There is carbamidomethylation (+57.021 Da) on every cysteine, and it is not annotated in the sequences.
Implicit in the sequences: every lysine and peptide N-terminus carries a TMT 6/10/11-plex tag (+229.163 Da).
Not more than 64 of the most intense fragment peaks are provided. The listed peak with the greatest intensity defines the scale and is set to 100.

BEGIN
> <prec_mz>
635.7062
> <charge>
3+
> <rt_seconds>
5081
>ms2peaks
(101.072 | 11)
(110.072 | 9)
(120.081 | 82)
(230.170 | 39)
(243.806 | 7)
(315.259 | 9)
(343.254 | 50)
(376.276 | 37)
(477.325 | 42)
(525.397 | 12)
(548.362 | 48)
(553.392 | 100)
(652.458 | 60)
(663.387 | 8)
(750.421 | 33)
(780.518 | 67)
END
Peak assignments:
376.28	y1
477.33	y2
548.36	y3
663.39	y4
750.42	y5
343.25	b1
553.39	b3
652.46	b4
780.52	b5
315.26	a1
525.40	a3
101.07	immonium Q
120.08	immonium F
230.17	whole tag
Peptide call: LPLVQFEVSDATK
ID confidence: 0.99
Could also be: none close
Modifications: only the fixed ones | Elemental formula: C82[13C]8H147N17[15N]2O25 | Calculated mass: 1904.1025 Da | Mass error: -3.0 ppm | Protein: phosphoethanolamine N-methyltransferase (pmt, A0A8M9QB56) | Organism: Danio rerio | Residues the ladder does not order: P2-L3, F6-V8

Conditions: The sample is from Danio rerio. Recorded for this sample: material: liver; time: 21 days exposure. For digestion, trypsin was used. The experiment used Q Exactive as its mass spectrometer.